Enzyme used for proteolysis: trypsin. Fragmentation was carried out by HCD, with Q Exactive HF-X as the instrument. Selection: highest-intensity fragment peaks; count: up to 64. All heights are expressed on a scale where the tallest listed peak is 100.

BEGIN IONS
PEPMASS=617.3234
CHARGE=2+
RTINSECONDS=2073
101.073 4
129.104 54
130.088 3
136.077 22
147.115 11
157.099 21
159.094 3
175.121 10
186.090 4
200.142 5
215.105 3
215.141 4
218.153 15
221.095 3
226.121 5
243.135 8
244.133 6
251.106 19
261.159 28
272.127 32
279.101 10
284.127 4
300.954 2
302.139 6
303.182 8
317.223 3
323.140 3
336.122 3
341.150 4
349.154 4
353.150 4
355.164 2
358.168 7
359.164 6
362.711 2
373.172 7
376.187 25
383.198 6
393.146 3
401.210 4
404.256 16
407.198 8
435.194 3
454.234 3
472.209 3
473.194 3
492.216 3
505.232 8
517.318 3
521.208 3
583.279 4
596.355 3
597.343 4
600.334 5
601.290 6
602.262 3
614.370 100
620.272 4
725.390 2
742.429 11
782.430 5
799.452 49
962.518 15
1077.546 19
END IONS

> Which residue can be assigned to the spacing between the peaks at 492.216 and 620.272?
The step is 128.056; glutamine (Q) has residue mass 128.059 and matches it.

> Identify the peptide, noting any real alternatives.
GVDYGQPTIQR (99%)

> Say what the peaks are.
101.073 is immonium Q | 129.104 is a2 | 136.077 is immonium Y | 157.099 is b2 | 175.121 is y1 | 186.090 is int(GQ) | 215.105 is int(VD) | 215.141 is int(TI) | 221.095 is int(YG) | 226.121 is int(QP) | 244.133 is a3 | 251.106 is int(DY-CO) | 272.127 is b3 | 279.101 is int(DY) | 303.182 is y2 | 336.122 is int(DYG) | 349.154 is int(YGQ) | 362.711 is y6-H2O++ | 407.198 is a4 | 435.194 is b4 | 492.216 is b5 | 517.318 is y4 | 596.355 is y5-H2O | 597.343 is y5-NH3 | 602.262 is b6-H2O | 614.370 is y5 | 620.272 is b6 | 742.429 is y6 | 782.430 is y7-NH3 | 799.452 is y7 | 962.518 is y8 | 1077.546 is y9

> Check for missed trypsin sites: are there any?
No missed cleavages.

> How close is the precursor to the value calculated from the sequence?
Expected m/z 617.3148; deviation +14.0 ppm.